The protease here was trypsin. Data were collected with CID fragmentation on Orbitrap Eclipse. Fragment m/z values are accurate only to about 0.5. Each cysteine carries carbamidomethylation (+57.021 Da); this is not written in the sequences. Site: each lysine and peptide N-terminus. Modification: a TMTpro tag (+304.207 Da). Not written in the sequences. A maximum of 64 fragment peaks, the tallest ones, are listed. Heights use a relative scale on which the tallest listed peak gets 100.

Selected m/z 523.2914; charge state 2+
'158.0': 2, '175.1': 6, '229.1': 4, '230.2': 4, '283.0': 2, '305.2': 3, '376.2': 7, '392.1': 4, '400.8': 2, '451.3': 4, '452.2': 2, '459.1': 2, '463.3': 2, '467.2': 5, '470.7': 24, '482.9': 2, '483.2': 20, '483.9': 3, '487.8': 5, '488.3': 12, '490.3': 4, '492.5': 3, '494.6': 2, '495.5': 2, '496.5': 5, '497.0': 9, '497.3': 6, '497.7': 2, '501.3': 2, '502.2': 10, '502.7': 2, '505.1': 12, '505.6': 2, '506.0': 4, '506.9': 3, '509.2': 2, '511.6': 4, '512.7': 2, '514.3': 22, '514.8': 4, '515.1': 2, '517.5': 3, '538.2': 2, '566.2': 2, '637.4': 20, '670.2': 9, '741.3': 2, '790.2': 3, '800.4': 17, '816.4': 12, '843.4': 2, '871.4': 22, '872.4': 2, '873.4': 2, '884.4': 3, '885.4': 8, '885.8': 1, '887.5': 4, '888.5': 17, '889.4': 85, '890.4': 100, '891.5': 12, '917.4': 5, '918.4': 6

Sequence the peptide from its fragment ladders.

For precursor m/z 523.2914 and charge 2+: neutral mass 1044.568 Da.

From the N-terminus, the b series, with one proton (1.007) as its origin:
b1 376.2: +375.2 = A with the terminal +304.21
b? 490.3: +114.1 = perhaps N, or G + G
b? 637.4: +147.1 = F
b? 800.4: +163.0 = Y
b? 871.4: +71.0 = A
Delta mass, final b ion to full peptide (MH+ minus water): 156.2 = R

That gives A{114.1}FYAR; these steps do not settle the rest.

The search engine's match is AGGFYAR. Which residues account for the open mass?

114.1 Da is GG, whose residues add up to 114.043.
Calculated mass 1044.568 Da; observed 1044.568 Da.

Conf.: probable, 95%
Fragment annotation: 175.1 [y1]; 229.1 [y2-NH3]; 376.2 [b1]; 392.1 [y3-NH3]; 490.3 [b3]; 514.3 [prec-H2O^2]; 637.4 [b4]; 670.2 [y6]; 800.4 [b5]; 871.4 [b6]; 872.4 [b6 13C]